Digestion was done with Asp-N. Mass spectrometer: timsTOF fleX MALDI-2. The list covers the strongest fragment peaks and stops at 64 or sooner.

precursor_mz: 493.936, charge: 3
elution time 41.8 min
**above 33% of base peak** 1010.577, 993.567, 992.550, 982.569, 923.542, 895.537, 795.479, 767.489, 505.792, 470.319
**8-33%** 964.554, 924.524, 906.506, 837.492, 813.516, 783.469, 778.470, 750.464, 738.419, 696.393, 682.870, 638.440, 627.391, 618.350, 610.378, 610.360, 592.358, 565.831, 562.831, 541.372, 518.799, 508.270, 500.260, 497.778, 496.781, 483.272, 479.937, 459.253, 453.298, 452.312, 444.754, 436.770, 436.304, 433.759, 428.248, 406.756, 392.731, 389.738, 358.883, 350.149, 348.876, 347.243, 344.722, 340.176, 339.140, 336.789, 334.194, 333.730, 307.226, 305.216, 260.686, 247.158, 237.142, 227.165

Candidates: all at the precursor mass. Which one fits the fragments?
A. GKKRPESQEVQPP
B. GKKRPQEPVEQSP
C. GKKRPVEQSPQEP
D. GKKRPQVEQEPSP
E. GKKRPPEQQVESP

Candidate C: GKKRPVEQSPQEP. The b and y ions that match come to 2 for A, 2 for B, 8 for C, 3 for D and 2 for E.

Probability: 99%
Ion assignments:
b6++	333.73
b7-NH3++	389.74
b4-H2O	452.31
b4-NH3	453.30
b4	470.32
b9-H2O++	496.78
b9++	505.79
b11++	618.35
b12++	682.87
a7	767.49
b7-NH3	778.47
b7	795.48
b8-NH3	906.51
b8	923.54
b9-H2O	992.55
b9-NH3	993.57
b9	1010.58